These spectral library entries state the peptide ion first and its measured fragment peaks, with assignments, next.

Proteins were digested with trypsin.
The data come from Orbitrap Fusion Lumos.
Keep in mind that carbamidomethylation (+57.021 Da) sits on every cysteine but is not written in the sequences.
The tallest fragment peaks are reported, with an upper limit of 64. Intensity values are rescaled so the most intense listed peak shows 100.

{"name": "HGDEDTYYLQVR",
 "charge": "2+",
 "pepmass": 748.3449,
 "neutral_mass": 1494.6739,
 "peakList": [[110.071, 82, "imm(H)"], [136.076, 4, "imm(Y)"], [138.066, 2], [147.113, 1], [150.066, 1], [158.092, 2, "y1-NH3"], [167.092, 6, "a2"], [175.119, 11, "y1"], [194.103, 2], [195.087, 31, "b2"], [228.135, 1, "internal QV"], [242.150, 1, "internal LQ"], [257.161, 2, "y2-NH3"], [274.187, 3, "y2"], [292.104, 9, "b3-H2O"], [309.140, 1], [310.114, 10, "b3"], [368.192, 2], [385.218, 2, "y3-NH3"], [402.245, 3, "y3"], [405.212, 1, "internal YLQ"], [411.161, 2, "a4"], [439.155, 6, "b4"], [498.306, 1, "y4-NH3"], [515.329, 7, "y4"], [536.177, 1, "b5-H2O"], [554.183, 11, "b5"], [627.226, 1], [637.220, 2, "b6-H2O"], [655.230, 3, "b6"], [663.224, 1], [678.390, 11, "y5"], [730.331, 2], [730.823, 2], [772.285, 1], [790.292, 2], [800.280, 2, "b7-H2O"], [818.290, 6, "b7"], [841.455, 13, "y6"], [898.476, 1], [942.503, 32, "y7"], [953.357, 1, "a8"], [981.354, 6, "b8"], [1039.498, 1], [1040.516, 1], [1057.530, 16, "y8"], [1094.439, 4, "b9"], [1168.554, 4, "y9-H2O"], [1186.573, 22, "y9"], [1222.486, 2], [1283.590, 1, "y10-H2O"], [1284.575, 2, "y10-NH3"], [1301.596, 28, "y10"], [1340.581, 3], [1358.619, 79, "y11"], [1477.668, 21], [1495.673, 100, "prec"]]}
Est. probability: 0.99

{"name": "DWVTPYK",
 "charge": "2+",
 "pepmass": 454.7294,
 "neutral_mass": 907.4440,
 "peakList": [[110.071, 2], [129.102, 8, "y1-H2O"], [130.065, 10], [130.086, 6, "y1-NH3"], [132.081, 20], [136.075, 7, "imm(Y)"], [143.032, 1], [143.045, 27], [147.113, 16, "y1"], [155.081, 1], [158.083, 4], [159.091, 7, "imm(W)"], [169.075, 3], [170.059, 5], [171.113, 4, "internal TP-CO"], [173.128, 2, "internal VT-CO"], [175.119, 1], [178.191, 2], [183.112, 1, "internal VT-H2O"], [184.112, 3], [187.086, 21], [199.086, 2], [199.107, 5, "internal TP"], [199.180, 4], [201.124, 3, "internal VT"], [209.091, 1], [229.096, 2], [233.128, 18, "internal PY-CO"], [238.097, 1], [239.081, 4], [242.092, 2], [244.164, 1], [256.108, 10], [257.092, 2], [261.123, 17, "internal PY"], [274.118, 100, "a2"], [279.133, 3], [280.166, 3], [284.102, 21, "b2-H2O"], [292.165, 3, "y2-H2O"], [302.113, 34, "b2"], [310.175, 23, "y2"], [320.162, 1], [344.160, 2, "internal TPY-H2O"], [362.170, 3, "internal TPY"], [380.182, 1], [388.701, 4, "y6-NH3++"], [389.218, 6, "y3-H2O"], [401.184, 1, "b3"], [407.228, 100, "y3"], [433.242, 1], [461.235, 1, "internal VTPY"], [464.250, 7], [490.264, 6, "y4-H2O"], [508.276, 37, "y4"], [518.262, 4], [563.318, 2], [589.332, 15, "y5-H2O"], [607.344, 39, "y5"], [633.316, 1], [665.295, 2], [682.318, 2], [795.408, 2], [873.412, 2]]}
Est. probability: 0.99

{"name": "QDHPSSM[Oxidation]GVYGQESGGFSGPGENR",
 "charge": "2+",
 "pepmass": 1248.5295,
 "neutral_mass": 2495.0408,
 "peakList": [[110.071, 68, "imm(H)"], [156.077, 24], [175.118, 21, "y1"], [226.081, 12, "b2-H2O"], [235.118, 43, "internal HP"], [289.161, 45, "y2"], [301.187, 33], [336.131, 31], [363.140, 65, "b3-H2O"], [364.123, 68, "b3-NH3"], [381.151, 89, "b3"], [388.131, 19], [412.221, 16], [429.245, 39], [500.284, 100], [530.205, 12], [555.247, 11, "y5-NH3"], [572.279, 41, "y5"], [575.250, 11, "internal PSSM[Oxidation]GV"], [612.271, 13, "y6-NH3"], [616.309, 15], [629.301, 51, "y6"], [634.262, 10, "b6-H2O"], [635.214, 16], [636.202, 12], [700.276, 13], [706.230, 13], [716.327, 45, "y7"], [747.343, 12], [749.333, 13], [792.324, 12, "b8-CH4SO"], [835.305, 11], [836.352, 10], [837.351, 17], [863.396, 24, "y8"], [874.362, 12], [920.404, 31, "y9"], [947.380, 14], [948.378, 40], [977.443, 45, "y10"], [1005.403, 14], [1037.429, 43], [1064.475, 83, "y11"], [1094.977, 17], [1095.495, 26], [1118.479, 16], [1135.472, 36], [1193.519, 52, "y12"], [1207.543, 23], [1208.025, 81], [1230.545, 32], [1232.519, 11], [1321.578, 13, "y13"], [1378.594, 90, "y14"], [1541.658, 82, "y15"], [1697.724, 18, "y17"], [1698.750, 24], [2051.897, 44, "y21-CH4SO"], [2115.905, 41, "y21"], [2170.943, 60], [2396.024, 48], [2432.041, 30], [2461.035, 51], [2478.021, 92]]}
Est. probability: 0.99

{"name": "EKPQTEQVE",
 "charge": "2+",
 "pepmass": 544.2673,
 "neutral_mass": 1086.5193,
 "peakList": [[101.071, 10, "imm(Q)"], [102.055, 24, "a1"], [129.066, 6], [129.102, 50], [130.050, 26, "y1-H2O"], [148.060, 100, "y1"], [148.150, 7], [175.119, 13], [183.112, 4], [201.123, 12], [213.087, 4], [215.139, 14], [222.123, 7], [226.118, 25, "internal PQ"], [229.118, 10, "y2-H2O"], [240.096, 4, "internal EQ-H2O"], [240.106, 5], [240.134, 51, "b2-H2O"], [243.134, 5], [244.131, 4], [247.128, 35, "y2"], [258.108, 5, "internal EQ"], [258.145, 5, "b2"], [274.186, 31], [309.157, 8, "internal PQT-H2O"], [327.165, 13, "internal PQT"], [339.166, 7], [357.176, 5, "b6++"], [359.156, 8, "internal QTE"], [366.187, 6], [369.177, 4], [395.180, 5], [403.686, 5], [421.707, 6], [430.215, 7], [438.201, 8], [448.223, 10], [456.206, 17, "internal PQTE"], [465.243, 7, "b4-H2O"], [473.235, 7], [548.278, 4], [566.254, 9], [584.265, 37, "internal PQTEQ"], [655.339, 4], [683.334, 21, "internal PQTEQV"], [694.278, 6], [695.326, 17], [712.365, 5], [713.347, 13, "b6"], [730.364, 5], [731.370, 17], [740.356, 7], [758.790, 7], [806.369, 7], [813.384, 6], [823.393, 18, "b7-H2O"], [824.389, 19], [830.395, 10, "y7"], [841.401, 54, "b7"], [866.335, 5], [867.345, 14], [922.466, 5, "b8-H2O"], [923.449, 5, "b8-NH3"], [940.474, 6, "b8"]]}
Est. probability: 0.95

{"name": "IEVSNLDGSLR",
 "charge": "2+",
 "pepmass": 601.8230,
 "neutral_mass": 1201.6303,
 "peakList": [[102.055, 3, "imm(E)"], [136.076, 5], [137.116, 12], [147.112, 1], [156.077, 4], [159.113, 2, "internal VS-CO"], [175.119, 7, "y1"], [183.113, 3, "internal SL-H2O"], [187.108, 3, "internal VS"], [187.144, 5], [197.128, 4], [200.139, 1, "internal NL-CO"], [201.123, 5, "internal SL"], [202.082, 4, "internal SN"], [211.107, 1, "internal EV-H2O"], [215.139, 60, "a2"], [223.107, 3], [226.163, 1], [227.114, 2], [228.133, 1, "internal NL"], [229.118, 1, "internal EV"], [243.133, 65, "b2"], [245.134, 2], [251.102, 2], [288.202, 2, "y2"], [298.140, 2], [301.149, 1, "internal VSN"], [312.154, 1], [315.166, 1, "internal SNL"], [342.201, 4, "b3"], [351.249, 1], [363.187, 3], [375.234, 1, "y3"], [383.177, 2], [409.172, 1], [430.192, 1, "internal EVSN"], [432.256, 44, "y4"], [446.316, 1], [464.238, 3], [464.331, 5], [496.255, 1], [508.242, 2], [525.269, 1, "b5-H2O"], [526.258, 2], [530.260, 2, "y5-NH3"], [547.283, 33, "y5"], [611.304, 8], [660.366, 20, "y6"], [710.371, 6], [739.425, 16], [757.386, 3, "y7-NH3"], [774.408, 24, "y7"], [826.402, 1], [843.427, 2, "y8-H2O"], [844.415, 6, "y8-NH3"], [852.505, 4], [861.440, 90, "y8"], [872.416, 4], [942.494, 2, "y9-H2O"], [943.489, 6, "y9-NH3"], [960.507, 100, "y9"], [988.623, 3], [1071.534, 7, "y10-H2O"], [1089.551, 25, "y10"]]}
Est. probability: 0.99